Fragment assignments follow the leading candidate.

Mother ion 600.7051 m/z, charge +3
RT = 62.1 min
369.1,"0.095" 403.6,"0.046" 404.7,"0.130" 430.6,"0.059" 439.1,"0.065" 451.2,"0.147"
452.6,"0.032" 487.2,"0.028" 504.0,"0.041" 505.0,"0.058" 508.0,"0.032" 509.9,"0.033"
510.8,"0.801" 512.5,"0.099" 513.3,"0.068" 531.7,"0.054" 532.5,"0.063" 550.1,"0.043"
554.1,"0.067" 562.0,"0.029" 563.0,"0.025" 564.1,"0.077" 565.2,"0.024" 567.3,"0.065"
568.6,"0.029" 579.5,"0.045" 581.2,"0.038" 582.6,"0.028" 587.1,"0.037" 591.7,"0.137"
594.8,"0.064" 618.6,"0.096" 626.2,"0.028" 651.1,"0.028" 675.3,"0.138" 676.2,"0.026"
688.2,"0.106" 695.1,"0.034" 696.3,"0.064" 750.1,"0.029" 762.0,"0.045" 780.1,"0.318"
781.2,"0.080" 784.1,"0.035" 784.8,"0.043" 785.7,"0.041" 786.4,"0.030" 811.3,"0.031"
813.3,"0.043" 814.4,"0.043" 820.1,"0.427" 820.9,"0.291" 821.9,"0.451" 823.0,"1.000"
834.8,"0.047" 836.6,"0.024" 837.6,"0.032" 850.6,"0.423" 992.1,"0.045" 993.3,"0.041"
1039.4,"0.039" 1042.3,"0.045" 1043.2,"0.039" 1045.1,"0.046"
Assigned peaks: b4²⁺ 510.8, y4 780.1, y1 451.2, b7²⁺ 675.3, b2²⁺ 404.7, b6²⁺ 618.6, b1²⁺ 369.1, y4 iso1 781.2, y2 564.1, y2 iso1 565.2
Suggested sequence: [TMTpro]-K[TMTpro]APDSEIK[TMTpro] 0.95
Elemental formula: C62[13C]21H141N13[15N]6O23
Theoretical neutral mass: 1799.0974 Da
Error: -2.2 ppm
Explained intensity: 28%
Backbone bonds with an ion: 5 of 7
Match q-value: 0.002
Residues whose order the peaks leave open: P3-D4, S5-E6

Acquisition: Sampled organism(s): Bacillus phage SPO1. Experimental condition: material: phage-infected cell lysate; extract: soluble protein after heat treatment (PISA); multiplexed conditions: buffer control, 3′3′-cGAMP 200 µM, 3′3′-cGG 200 µM; heat gradient 48–58 °C. Proteolysis: trypsin. For these measurements the instrument was Orbitrap Eclipse and fragmentation was done by CID. Expect fragment mass errors of up to 0.5 m/z.